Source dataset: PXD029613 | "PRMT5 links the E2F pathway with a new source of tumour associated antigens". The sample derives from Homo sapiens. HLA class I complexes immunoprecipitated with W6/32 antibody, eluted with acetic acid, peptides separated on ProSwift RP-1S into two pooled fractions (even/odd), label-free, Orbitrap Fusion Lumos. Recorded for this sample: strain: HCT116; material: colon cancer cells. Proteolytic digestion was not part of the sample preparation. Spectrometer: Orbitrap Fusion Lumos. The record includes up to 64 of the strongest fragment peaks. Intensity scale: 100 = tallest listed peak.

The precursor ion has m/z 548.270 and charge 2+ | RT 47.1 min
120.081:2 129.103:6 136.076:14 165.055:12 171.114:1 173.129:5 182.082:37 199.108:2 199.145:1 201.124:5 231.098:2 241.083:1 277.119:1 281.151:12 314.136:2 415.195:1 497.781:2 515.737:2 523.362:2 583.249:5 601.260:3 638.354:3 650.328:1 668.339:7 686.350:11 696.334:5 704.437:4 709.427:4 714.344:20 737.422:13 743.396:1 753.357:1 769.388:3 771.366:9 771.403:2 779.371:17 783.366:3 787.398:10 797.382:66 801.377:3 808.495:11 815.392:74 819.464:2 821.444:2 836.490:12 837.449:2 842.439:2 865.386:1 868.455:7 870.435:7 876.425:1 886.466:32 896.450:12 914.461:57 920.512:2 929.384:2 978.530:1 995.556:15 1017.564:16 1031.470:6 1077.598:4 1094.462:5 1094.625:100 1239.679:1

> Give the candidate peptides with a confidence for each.
EEREGITVY [99%]

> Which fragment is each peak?
815.392 = b7, 797.382 = b7-18, 914.461 = b8, 182.082 = y1, 886.466 = a8, 714.344 = b6, 136.076 = immonium Y, 281.151 = y2, 896.450 = b8-18, 686.350 = a6, 787.398 = a7, 201.124 = int(TV), 696.334 = b6-18, 173.129 = int(TV-28), 583.249 = b5-18, 601.260 = b5, 837.449 = y7, 231.098 = a2, 415.195 = b3, 241.083 = b2-18, 171.114 = int(GI)

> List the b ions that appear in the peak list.
b3, b5, b6, b7 and b8.